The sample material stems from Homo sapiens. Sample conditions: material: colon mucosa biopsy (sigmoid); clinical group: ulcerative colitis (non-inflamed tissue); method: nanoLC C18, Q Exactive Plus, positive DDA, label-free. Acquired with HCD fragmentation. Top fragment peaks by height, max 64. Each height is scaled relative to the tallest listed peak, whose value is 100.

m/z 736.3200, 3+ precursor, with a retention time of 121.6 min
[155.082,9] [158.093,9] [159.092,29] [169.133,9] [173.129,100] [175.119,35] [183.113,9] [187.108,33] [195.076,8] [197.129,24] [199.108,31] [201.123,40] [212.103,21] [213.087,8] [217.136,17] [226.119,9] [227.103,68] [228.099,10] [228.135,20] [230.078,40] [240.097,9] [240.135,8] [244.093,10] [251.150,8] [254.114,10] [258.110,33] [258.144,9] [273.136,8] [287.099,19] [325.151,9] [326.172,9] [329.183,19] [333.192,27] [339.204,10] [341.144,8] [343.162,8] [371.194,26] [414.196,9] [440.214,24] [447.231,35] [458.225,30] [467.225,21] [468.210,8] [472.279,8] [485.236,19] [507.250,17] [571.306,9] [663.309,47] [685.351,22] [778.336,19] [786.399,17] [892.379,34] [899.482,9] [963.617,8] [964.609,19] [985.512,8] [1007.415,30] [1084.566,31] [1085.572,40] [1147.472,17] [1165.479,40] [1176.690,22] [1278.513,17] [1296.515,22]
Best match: SLQELNPEMGTDNDSENWK, 90%
Theoretical neutral mass: 2205.9484 Da | Precursor error: -4.6 ppm | Backbone bonds with an ion: 13 of 18 | Organism: Homo sapiens | Measured neutral mass: 2205.938 Da | Order not fixed by the main ion series: S1-L2, P7-E8, G10-T11, S15-E16, W18-K19
Explained peaks: immonium W 159.092 | a2 173.129 | b2-H2O 183.113 | internal PE-CO 199.108 | b2 201.123 | internal NP 212.103 | internal PE 227.103 | internal LN 228.135 | internal DN 230.078 | internal QE-H2O 240.097 | internal EN 244.093 | internal QE 258.110 | b3 329.183 | y2 333.192 | internal NPE 341.144 | internal LQE 371.194 | b4-H2O 440.214 | y3 447.231 | b4 458.225 | internal QELN 485.236 | b5 571.306 | y5 663.309 | b6 685.351 | y6 778.336 | y7 892.379 | y8 1007.415 | y10-H2O 1147.472 | y10 1165.479 | y11-H2O 1278.513 | y11 1296.515